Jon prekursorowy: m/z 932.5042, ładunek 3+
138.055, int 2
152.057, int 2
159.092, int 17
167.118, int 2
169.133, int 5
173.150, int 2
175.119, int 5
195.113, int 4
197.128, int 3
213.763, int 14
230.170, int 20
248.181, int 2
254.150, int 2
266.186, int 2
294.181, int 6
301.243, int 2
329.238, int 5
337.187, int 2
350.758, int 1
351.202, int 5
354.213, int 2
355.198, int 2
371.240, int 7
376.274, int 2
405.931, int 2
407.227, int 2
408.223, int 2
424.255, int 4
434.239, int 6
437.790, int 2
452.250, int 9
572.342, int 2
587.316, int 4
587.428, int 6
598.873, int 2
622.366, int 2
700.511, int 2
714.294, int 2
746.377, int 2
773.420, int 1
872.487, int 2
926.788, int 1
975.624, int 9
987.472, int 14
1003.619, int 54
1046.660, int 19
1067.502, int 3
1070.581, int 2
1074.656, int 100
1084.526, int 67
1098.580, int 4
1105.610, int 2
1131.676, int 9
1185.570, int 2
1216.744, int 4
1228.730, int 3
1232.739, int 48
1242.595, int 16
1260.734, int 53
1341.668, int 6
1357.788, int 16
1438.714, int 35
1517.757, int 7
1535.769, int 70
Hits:
1) (tmt)-K(tmt)ISSEAWPPVGTPPSSESEPVR (confidence 0.99)
Modified residues: a TMT 6/10/11-plex tag on the N-terminus and a TMT 6/10/11-plex tag on K1
Molecular formula: C119[13C]8H201N29[15N]2O39
Intensity explained: 88%
Backbone bonds with an ion: 15 of 21
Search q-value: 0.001
Source protein: Hematopoietic lineage cell-specific protein (HCLS1, P14317)
Position in protein: 297-318
Precursor neutral mass: 2794.491 Da
Peak identities: W immonium 159.092, int. PP-CO 167.118, int. PV-CO 169.133, y1 175.119, int. PP 195.113, int. PV 197.128, intact tag 230.170, int. PVG 254.150, int. PPV 294.181, b2++ 350.758, int. PPVG 351.202, y3-NH3 354.213, int. PVGT 355.198, y3 371.240, b4++ 437.790, int. PPVGT 452.250, y5 587.316, b1 587.428, b2 700.511, a5 975.624, y9 987.472, b5 1003.619, a6 1046.660, y10-NH3 1067.502, b6 1074.656, y10 1084.526, y11 1185.570, a7 1232.739, y12 1242.595, b7 1260.734, y13 1341.668, b8 1357.788, y14 1438.714, y15-H2O 1517.757, y15 1535.769

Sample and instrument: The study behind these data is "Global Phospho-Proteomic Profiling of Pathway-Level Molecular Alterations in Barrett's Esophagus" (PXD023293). organism=Homo sapiens. Sample details: material: esophageal biopsy; multiplexed: Barrett's esophagus, paired adjacent normal and non-Barrett's control biopsies. Proteins were digested with trypsin. MS used: Q Exactive HF-X. Where isotope peaks gave a fragment's charge, it was converted to its singly charged m/z.